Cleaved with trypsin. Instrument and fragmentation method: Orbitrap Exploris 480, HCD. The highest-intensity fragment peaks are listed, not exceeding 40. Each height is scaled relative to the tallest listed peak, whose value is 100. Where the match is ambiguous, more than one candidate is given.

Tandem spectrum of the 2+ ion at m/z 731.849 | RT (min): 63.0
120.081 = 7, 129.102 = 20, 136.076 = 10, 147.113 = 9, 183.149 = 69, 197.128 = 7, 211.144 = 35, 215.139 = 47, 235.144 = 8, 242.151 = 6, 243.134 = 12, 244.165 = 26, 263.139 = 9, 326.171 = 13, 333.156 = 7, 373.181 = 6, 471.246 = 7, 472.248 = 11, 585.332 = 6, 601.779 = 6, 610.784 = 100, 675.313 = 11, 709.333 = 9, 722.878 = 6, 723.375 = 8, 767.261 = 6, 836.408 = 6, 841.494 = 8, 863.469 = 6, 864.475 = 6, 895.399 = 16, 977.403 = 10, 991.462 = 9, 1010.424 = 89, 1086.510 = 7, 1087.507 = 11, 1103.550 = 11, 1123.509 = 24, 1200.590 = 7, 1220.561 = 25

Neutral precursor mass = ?
1461.683 Da [(m/z − 1.00728) × 2].

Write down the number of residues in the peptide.
It has 13 residues.

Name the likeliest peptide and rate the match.
EIPLN(deam)GEYC(cam)AAPK [0.99]

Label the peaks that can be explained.
* 147.113 = y1
* 244.165 = y2
* 709.333 = y6
* 895.399 = y8
* 1010.424 = y9
* 1123.509 = y10
* 1220.561 = y11
* 610.784 = y11++
* 243.134 = b2
* 129.102 = y1-H2O
* 601.779 = y11-H2O++
* 215.139 = a2
* 183.149 = IP-CO internal
* 211.144 = IP internal
* 326.171 = PLN(deam) internal
* 136.076 = imm(Y)

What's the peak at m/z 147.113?
m/z 147.113 is labelled y1, which refers to the last residue (K), charge 1+.